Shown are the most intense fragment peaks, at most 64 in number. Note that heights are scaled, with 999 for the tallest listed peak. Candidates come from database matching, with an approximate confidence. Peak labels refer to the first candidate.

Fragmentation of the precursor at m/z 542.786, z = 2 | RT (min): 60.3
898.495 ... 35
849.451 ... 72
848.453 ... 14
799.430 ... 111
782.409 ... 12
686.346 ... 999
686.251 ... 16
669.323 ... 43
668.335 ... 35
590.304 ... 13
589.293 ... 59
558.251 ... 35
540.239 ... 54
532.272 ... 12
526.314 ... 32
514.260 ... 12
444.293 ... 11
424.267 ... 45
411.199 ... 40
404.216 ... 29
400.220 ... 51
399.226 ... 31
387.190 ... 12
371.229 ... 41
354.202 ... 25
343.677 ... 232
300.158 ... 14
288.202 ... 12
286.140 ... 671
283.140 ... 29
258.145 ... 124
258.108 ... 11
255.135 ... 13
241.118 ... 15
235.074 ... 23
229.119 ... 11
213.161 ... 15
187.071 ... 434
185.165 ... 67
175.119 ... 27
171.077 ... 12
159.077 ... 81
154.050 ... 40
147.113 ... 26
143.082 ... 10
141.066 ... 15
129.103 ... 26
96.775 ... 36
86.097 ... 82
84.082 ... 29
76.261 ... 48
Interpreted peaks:
y3 +KEQ: 404.216
y4 +Q: 532.272
y5 +G: 589.293
y6 +P: 686.346
y6^2: 343.677
y7 +L: 799.430
y7^2: 400.220
y8 +V: 898.495
b2 +GE: 187.071
b3 +V: 286.140
b4 +L: 399.226
y2-H2O: 258.108
y3-NH3: 387.190
y4-H2O: 514.260
y6-H2O: 668.335
y6-NH3: 669.323
y7-NH3: 782.409
a2: 159.077
a3: 258.145
a4: 371.229
int(VL-CO): 185.165
int(VL): 213.161
int(EV): 229.119
int(PGQ): 283.140
immonium K-NH3: 84.082
immonium L/I: 86.097
y5 iso1: 590.304
Rank 1: GEVLPGQKEQ (near certain, 99%)
Modified residues: none; Molecular formula: C46H77N13O17; Cleavages seen: 6 of 9; Observed mass: 1083.557 Da; Termini: one end was not made by the enzyme; Order not fixed by the main ion series: G1-E2, K8-Q10

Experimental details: Peptides were generated by digestion with trypsin. Setup: Q Exactive, HCD.